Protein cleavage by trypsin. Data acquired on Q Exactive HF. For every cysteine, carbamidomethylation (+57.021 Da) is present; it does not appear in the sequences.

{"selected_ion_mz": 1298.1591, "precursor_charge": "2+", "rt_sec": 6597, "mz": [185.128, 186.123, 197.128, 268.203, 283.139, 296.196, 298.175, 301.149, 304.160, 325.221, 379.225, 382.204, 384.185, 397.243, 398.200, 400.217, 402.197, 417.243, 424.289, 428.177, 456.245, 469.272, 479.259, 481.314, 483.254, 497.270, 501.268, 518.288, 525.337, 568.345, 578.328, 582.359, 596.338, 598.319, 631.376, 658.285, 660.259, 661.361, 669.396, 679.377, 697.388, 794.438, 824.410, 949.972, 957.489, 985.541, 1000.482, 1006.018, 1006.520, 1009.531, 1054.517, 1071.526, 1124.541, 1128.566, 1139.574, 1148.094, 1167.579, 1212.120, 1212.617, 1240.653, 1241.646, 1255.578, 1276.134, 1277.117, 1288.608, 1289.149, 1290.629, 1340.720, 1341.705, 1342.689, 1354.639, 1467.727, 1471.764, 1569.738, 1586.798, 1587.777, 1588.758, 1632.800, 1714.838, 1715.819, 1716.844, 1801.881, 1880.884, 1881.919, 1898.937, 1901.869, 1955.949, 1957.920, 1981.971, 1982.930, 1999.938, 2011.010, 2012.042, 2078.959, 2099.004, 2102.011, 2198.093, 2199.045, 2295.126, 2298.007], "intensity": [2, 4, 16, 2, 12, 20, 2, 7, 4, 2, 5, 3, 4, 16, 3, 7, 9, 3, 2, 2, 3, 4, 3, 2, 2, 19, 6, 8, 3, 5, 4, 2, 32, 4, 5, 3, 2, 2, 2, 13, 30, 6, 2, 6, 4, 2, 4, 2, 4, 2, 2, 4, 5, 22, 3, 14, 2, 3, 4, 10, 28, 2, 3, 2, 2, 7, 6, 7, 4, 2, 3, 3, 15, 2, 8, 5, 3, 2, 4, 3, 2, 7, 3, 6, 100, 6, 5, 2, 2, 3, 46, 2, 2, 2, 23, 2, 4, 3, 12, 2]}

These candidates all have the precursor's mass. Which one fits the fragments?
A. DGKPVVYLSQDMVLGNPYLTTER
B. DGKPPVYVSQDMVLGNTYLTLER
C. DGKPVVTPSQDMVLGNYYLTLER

Choose C, DGKPVVTPSQDMVLGNYYLTLER. The b and y ions that match come to 12 for A, 16 for B and 31 for C.

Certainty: confident
Interpreted peaks:
304.160 y2
417.243 y3
518.288 y4
631.376 y5
957.489 y7
1071.526 y8
1128.566 y9
1241.646 y10
1340.720 y11
1471.764 y12
1586.798 y13
1714.838 y14
1898.937 y16
949.972 y16^2
1000.482 y17^2
2198.093 y19
2295.126 y20
1148.094 y20^2
1212.120 y21^2
1240.653 y22^2
301.149 b3
398.200 b4
497.270 b5
596.338 b6
697.388 b7
794.438 b8
1009.531 b10
1124.541 b11
1255.578 b12
1467.727 b14
1801.881 b17
400.217 y3-NH3
501.268 y4-NH3
1054.517 y8-NH3
1569.738 y13-NH3
1880.884 y16-H2O
1881.919 y16-NH3
1981.971 y17-H2O
1982.930 y17-NH3
1139.574 y20-NH3^2
283.139 b3-H2O
479.259 b5-H2O
578.328 b6-H2O
679.377 b7-H2O
469.272 a5
568.345 a6
1289.149 prec-H2O^2
186.123 internal-GK
197.128 internal-PV
296.196 internal-PVV
298.175 internal-VTP
325.221 internal-KPV
397.243 internal-PVVT
424.289 internal-KPVV
428.177 internal-PSQD
658.285 internal-PSQDMV
1212.617 y21^2 M+1